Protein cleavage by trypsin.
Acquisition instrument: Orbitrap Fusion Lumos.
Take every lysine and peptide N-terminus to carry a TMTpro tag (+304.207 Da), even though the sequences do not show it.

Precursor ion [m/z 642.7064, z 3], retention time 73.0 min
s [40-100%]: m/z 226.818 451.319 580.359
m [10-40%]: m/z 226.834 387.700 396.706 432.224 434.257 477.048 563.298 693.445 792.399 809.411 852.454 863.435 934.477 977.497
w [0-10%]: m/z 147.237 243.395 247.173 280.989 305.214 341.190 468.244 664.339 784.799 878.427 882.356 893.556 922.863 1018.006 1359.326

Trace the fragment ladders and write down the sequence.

A neutral mass of 1925.097 Da follows from the precursor at m/z 642.7064 with charge 3+.

y ladder, read from the C-terminal end, beginning with water plus a proton (19.018):
y1 451.319: +432.301 = K(+304.21)
y2 580.359: +129.040 = E
y3 693.445: +113.086 = L/I
y5 893.556: +200.111 = maybe L/I + S, or T + V; order not shown
From the last y ion to the whole peptide (MH+): 1032.55 = an unread stretch

b series, N-terminal end first, starting from the mass of a proton (1.007):
b1 434.257: +433.250 = E with the terminal +304.21
b2 563.298: +129.041 = possibly E
b3 664.339: +101.041 = T
b4 792.399: +128.060 = Q
b5 863.435: +71.036 = A
b6 934.477: +71.042 = A

b 934.477 plus y 893.556 differs from the neutral mass plus two protons by 99.08 = V

From these steps alone: E[129.041 Da]TQAAV[200.111 Da]LEK. L = Leu or Ile.

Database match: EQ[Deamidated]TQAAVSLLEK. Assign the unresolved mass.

129.041 = Q[Deamidated] (calculated 129.043)
200.111 = SL (calculated 200.116)
Total: 1925.097 Da calculated, 1925.097 Da from the precursor.

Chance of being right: 0.99
Peak assignments: cleaved tag = 305.214 | b(1) = 434.257 | y(1) = 451.319 | b(2) = 563.298 | y(2) = 580.359 | b(3) = 664.339 | y(3) = 693.445 | b(4) = 792.399 | b(5) = 863.435 | y(5) = 893.556 | b(6) = 934.477